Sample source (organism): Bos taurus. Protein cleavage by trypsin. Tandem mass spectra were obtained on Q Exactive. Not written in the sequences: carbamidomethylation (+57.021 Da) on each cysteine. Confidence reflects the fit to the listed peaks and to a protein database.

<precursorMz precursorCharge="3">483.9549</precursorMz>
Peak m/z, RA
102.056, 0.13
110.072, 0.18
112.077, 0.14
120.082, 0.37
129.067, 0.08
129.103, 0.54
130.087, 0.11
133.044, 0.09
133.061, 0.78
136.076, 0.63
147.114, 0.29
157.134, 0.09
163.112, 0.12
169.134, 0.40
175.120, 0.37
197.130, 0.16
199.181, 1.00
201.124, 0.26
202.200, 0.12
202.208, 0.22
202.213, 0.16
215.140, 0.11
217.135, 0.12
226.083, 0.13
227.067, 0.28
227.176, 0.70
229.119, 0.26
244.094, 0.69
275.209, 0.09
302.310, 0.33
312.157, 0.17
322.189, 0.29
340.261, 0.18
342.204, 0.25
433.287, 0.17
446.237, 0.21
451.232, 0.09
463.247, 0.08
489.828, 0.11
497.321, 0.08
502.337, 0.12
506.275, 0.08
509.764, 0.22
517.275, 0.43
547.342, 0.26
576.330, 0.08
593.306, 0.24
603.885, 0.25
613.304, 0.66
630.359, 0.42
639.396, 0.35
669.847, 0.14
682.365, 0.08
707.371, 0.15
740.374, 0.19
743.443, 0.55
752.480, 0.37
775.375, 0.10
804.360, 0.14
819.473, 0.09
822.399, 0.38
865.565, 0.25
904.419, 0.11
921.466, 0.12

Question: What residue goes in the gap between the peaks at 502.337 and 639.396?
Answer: gap=137.059; residue=histidine (H); residue mass=137.059

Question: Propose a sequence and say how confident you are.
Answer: DQLDIIIHNLKK (prob. 99%)

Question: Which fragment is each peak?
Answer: 110.072 [immonium H]; 129.103 [y1-H2O]; 130.087 [y1-NH3]; 147.114 [y1]; 226.083 [b2-H2O]; 227.067 [b2-NH3]; 244.094 [b2]; 275.209 [y2]; 340.261 [int. III]; 342.204 [int. LDI]; 433.287 [y7²⁺]; 489.828 [y8²⁺]; 502.337 [y4]; 547.342 [y9²⁺]; 603.885 [y10²⁺]; 639.396 [y5]; 752.480 [y6]; 865.565 [y7]

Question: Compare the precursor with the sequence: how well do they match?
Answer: The m/z should be 483.9523 in theory, so the error is +5.3 ppm.

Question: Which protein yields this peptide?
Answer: X-ray repair cross-complementing protein 5 (XRCC5, A0AAA9T9H6), residues 145 to 156.

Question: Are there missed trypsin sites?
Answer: 1, C-terminal to K11.